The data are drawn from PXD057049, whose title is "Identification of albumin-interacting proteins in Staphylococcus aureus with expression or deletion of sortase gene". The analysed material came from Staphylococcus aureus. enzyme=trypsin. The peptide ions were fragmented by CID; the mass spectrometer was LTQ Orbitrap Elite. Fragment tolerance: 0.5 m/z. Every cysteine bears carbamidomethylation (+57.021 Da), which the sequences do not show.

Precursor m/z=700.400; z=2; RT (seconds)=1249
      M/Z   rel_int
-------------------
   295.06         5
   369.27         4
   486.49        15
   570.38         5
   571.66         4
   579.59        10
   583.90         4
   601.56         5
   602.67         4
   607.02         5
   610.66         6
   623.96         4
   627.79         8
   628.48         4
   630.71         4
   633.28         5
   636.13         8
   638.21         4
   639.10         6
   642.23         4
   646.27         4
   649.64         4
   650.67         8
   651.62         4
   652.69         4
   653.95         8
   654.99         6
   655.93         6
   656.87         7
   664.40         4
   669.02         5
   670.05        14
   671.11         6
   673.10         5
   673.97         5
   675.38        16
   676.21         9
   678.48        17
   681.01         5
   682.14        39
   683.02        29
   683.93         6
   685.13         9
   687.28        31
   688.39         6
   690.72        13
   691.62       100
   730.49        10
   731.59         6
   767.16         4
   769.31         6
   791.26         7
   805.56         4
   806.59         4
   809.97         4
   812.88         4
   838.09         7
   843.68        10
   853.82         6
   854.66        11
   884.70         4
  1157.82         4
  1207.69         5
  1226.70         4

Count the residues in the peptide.
Number of residues: 12.

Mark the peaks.
y8(2+) at 486.49, y10(2+) at 579.59, y5 at 601.56, p-H2O(2+) at 691.62, y6 at 730.49, y6 isotope at 731.59, y7 at 843.68, y10 at 1157.82, b11-H2O at 1207.69

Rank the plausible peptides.
#1 EIADKIEQGIKR (0.99)

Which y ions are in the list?
y5, y6, y7, y8 and y10.

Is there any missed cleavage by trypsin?
Yes: after K5 and K11 (2 in all).